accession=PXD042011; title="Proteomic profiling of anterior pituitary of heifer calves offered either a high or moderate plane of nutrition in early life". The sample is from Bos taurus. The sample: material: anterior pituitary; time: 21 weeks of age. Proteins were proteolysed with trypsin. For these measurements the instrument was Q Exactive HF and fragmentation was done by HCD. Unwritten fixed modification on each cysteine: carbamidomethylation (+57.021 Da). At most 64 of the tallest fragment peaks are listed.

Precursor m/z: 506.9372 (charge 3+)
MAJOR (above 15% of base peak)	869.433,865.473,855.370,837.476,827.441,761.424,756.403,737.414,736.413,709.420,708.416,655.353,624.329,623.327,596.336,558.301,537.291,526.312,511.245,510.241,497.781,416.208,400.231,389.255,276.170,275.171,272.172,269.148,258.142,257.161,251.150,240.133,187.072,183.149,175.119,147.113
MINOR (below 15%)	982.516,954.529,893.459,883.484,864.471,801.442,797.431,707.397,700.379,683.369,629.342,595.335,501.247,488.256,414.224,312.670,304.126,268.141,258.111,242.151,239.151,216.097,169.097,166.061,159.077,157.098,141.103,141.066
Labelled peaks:
* 175.119 = y1
* 269.148 = y4^2
* 272.172 = y2
* 400.231 = y3
* 416.208 = b3
* 537.291 = y4
* 683.369 = b6
* 707.397 = y6
* 869.433 = b8
* 893.459 = y8
* 982.516 = b9
Top candidate: MRQPLGEGLHQPR
Confidence: 0.99
Modifications: none
Molecular formula: C64H107N23O18S
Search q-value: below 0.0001
Source protein: Neural proliferation, differentiation and control 1 (NPDC1, A0AAA9TY96)
Order not fixed by the main ion series: M1-Q3, P4-L5